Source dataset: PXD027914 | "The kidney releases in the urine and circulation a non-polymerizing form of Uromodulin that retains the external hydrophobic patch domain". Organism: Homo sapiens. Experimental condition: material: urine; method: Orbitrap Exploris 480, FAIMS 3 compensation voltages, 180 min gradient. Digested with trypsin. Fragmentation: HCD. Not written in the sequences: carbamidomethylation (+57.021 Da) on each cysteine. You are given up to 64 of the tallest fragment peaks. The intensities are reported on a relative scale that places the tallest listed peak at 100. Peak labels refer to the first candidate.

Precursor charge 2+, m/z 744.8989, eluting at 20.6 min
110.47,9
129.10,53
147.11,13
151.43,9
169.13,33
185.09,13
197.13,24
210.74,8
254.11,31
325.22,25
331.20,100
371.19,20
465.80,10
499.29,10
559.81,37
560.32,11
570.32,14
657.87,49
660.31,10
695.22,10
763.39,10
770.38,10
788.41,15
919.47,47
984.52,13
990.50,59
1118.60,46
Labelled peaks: 331.20 is y3 | 990.50 is y10 | 129.10 is y1-H2O | 657.87 is y13^2 | 919.47 is y9 | 1118.60 is y11 | 559.81 is y11^2 | 169.13 is internal-PV-CO | 254.11 is b3-H2O | 325.22 is internal-PVK | 197.13 is internal-PV | 371.19 is b4 | 570.32 is b6 | 147.11 is y1 | 185.09 is internal-SP | 763.39 is y7 | 499.29 is b5
ID: SSPVKAGVETTTPSK (prob. 99%)
Formula: C63H109N17O24; Backbone bonds with an ion: 7 of 14; Precursor neutral mass: 1487.783 Da